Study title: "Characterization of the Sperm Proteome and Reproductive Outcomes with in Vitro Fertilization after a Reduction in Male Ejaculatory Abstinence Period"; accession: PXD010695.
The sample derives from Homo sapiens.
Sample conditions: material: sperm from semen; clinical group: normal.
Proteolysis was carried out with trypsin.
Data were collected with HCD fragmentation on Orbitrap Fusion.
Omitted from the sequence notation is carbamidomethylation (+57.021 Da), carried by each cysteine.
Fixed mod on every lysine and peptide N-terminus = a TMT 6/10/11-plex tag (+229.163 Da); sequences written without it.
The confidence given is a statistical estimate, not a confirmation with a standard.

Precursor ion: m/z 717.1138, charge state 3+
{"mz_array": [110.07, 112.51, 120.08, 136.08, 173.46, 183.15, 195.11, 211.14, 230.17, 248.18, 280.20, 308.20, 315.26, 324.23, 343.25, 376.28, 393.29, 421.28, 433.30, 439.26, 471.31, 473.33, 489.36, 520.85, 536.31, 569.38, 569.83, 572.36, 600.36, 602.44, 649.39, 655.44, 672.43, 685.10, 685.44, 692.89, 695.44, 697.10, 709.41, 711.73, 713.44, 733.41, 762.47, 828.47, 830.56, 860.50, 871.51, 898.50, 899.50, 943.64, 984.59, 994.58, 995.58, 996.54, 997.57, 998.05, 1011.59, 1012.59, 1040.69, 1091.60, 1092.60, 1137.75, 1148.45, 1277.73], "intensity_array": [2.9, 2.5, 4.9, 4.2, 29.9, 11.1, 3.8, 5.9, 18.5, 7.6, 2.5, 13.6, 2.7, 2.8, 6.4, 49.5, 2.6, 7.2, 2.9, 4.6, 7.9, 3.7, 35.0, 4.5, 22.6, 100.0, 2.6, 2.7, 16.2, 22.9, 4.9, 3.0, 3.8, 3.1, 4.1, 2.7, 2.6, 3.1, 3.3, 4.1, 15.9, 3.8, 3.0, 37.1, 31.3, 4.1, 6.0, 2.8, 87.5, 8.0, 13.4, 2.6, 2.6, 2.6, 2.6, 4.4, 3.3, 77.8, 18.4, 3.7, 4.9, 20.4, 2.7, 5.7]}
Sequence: LQELN(+0.98)AIPPILDLLK (confidence 0.99)
Modifications: deamidation on N5; Precursor error: +0.9 ppm; Matched intensity: 83%; Bond coverage: 13 of 14; Residues the ladder does not order: L11-D12
Ion assignments:
- internal-IP-CO, 183.15
- internal-PP, 195.11
- internal-IP, 211.14
- cleaved tag, 230.17
- internal-IPP, 308.20
- a1, 315.26
- internal-PIL, 324.23
- b1, 343.25
- y1, 376.28
- internal-IPPI, 421.28
- internal-PILD, 439.26
- b2, 471.31
- y2, 489.36
- y7²⁺, 520.85
- internal-PPILD, 536.31
- y8²⁺, 569.38
- a3, 572.36
- b3, 600.36
- y3, 602.44
- internal-PPILDL, 649.39
- a4, 685.44
- b4-H2O, 695.44
- b4, 713.44
- b5, 828.47
- y5, 830.56
- a6, 871.51
- b6, 899.50
- y6, 943.64
- a7, 984.59
- b7-H2O, 994.58
- b7-H2O isotope, 995.58
- b7, 1012.59
- y7, 1040.69
- y8, 1137.75